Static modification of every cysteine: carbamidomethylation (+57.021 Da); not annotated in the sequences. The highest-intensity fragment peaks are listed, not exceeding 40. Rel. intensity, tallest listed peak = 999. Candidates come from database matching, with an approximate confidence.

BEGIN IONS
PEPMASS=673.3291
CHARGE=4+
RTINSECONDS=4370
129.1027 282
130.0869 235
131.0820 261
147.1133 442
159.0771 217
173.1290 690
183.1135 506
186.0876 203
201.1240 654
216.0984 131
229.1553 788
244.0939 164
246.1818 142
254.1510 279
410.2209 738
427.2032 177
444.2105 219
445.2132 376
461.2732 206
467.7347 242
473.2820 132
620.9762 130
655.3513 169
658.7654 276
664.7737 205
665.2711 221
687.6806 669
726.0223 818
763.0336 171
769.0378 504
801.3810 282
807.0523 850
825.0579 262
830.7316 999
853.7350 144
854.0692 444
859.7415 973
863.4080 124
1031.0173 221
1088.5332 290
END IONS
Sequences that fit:
* ISANEN(+0.98)SLAVRSTPAEDDSRDSQVK, probable, 90%
* ISAN(+0.98)ENSLAVRSTPAEDDSRDSQVK, unlikely, 10%
Too few site-determining ions to place the modification firmly.
Modifications: deamidation on N6; Monoisotopic mass: 2689.2791 Da; Backbone bonds with an ion: 12 of 24; Source protein: LIM domain and actin-binding protein 1 (LIMA1, Q9UHB6)
Labelled peaks for the leading candidate: 129.10 y1-18 | 130.09 y1-17 | 131.08 internal-SA-28 | 147.11 y1 | 159.08 internal-SA | 173.13 a2 | 183.11 b2-18 | 186.09 internal-AN | 201.12 b2 | 216.10 internal-SQ | 229.16 y2-17 | 244.09 internal-NE | 246.18 y2 | 254.15 b3-18 | 410.22 y7^2 | 461.27 y4 | 467.73 y8^2 | 620.98 y17^3 | 687.68 y19^3 | 726.02 y20^3 | 769.04 y21^3 | 807.05 y22^3 | 830.73 y23^3 | 859.74 y24^3 | 1031.02 y19^2 | 1088.53 y20^2

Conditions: Taxonomy: Homo sapiens. Conditions of this sample: material: colorectal tissue, microdissected cells (FFPE); clinical group: adenoma. Digest: trypsin. The peptide ions were fragmented by HCD.